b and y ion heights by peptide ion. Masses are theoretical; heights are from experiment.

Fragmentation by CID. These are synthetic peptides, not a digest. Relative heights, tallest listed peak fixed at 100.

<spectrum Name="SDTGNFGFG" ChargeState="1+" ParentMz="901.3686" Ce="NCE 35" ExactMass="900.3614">
<x>427.198 475.178 541.241 598.262 622.247 679.268 699.310 826.337</x>
<rel>4.0 5.0 3.0 5.0 33.0 12.0 15.0 100.0</rel>
<label>"y_4" "b_5" "y_5" "y_6" "b_6" "b_7" "y_7" "b_8"</label>
</spectrum>

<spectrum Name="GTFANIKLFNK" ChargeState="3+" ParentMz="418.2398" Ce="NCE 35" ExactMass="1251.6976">
<x>131.081 159.076 438.769 474.287 521.308 547.821</x>
<rel>3.0 9.0 1.0 12.0 2.0 100.0</rel>
<label>"y_2^2+" "b_2" "y_7^2+" "y_8^2+" "y_4" "y_9^2+"</label>
</spectrum>

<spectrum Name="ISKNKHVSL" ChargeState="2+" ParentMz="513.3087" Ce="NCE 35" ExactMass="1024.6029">
<x>201.123 219.134 329.218 354.711 404.245 413.251 443.261 447.761 455.261 456.767 571.356 583.356 697.399 708.415 807.484 825.494 912.526</x>
<rel>9.0 5.0 4.0 2.0 30.0 35.0 10.0 76.0 23.0 100.0 8.0 7.0 17.0 6.0 4.0 5.0 1.0</rel>
<label>"b_2" "y_2" "b_3" "b_6^2+" "b_7^2+" "y_7^2+" "b_4" "b_8^2+" "y_4" "y_8^2+" "b_5" "y_5" "y_6" "b_6" "b_7" "y_7" "y_8"</label>
</spectrum>

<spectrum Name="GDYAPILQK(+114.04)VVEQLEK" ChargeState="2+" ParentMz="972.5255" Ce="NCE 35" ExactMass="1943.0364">
<x>336.119 389.239 407.156 504.209 517.298 617.293 646.341 664.383 730.377 745.409 769.451 804.970 834.951 844.477 858.436 886.501 899.473 944.015 1086.615 1100.573 1199.642 1214.674 1298.710 1327.758 1427.753 1440.842 1537.895 1555.812 1668.896 1797.938</x>
<rel>3.0 4.0 3.0 1.0 7.0 4.0 14.0 6.0 5.0 14.0 100.0 13.0 1.0 14.0 5.0 16.0 1.0 3.0 16.0 5.0 5.0 16.0 8.0 21.0 5.0 2.0 22.0 3.0 3.0 2.0</rel>
<label>"b_3" "y_3" "b_4" "b_5" "y_4" "b_6" "y_5" "y_10^2+" "b_7" "y_6" "y_12^2+" "y_13^2+" "b_14^2+" "y_7" "b_8" "y_14^2+" "b_15^2+" "y_15^2+" "y_8" "b_9" "b_10" "y_9" "b_11" "y_10" "b_12" "y_11" "y_12" "b_13" "b_14" "b_15"</label>
</spectrum>